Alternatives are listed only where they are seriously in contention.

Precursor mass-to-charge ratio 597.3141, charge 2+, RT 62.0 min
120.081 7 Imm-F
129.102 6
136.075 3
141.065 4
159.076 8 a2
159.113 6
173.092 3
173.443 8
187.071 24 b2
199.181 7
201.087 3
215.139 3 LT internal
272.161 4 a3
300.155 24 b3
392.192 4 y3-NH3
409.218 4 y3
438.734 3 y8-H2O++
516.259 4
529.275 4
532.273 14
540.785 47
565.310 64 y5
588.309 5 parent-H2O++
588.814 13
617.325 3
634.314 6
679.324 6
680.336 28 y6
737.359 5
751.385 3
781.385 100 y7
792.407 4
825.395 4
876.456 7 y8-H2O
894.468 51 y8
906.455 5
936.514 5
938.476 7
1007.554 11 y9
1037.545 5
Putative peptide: GELLTDGVRSF
Estimated probability: 99%
Formula: C52H84N14O18
Mass error: +4.1 ppm
Cleavages seen: 6 of 10
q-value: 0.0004
Protein's organism: Homo sapiens
Measured neutral mass: 1192.614 Da
Probably mixed in: RVMEYINRL, charge 2, m/z 597.33; its peaks: b4 516.259, b5 679.324, b6 792.407, b7 906.455, y7 938.476, y8 1037.545

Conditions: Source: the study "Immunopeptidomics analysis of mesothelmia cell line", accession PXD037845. This one is from Homo sapiens. Enzyme: none (no digestion step). Measured on Orbitrap Fusion.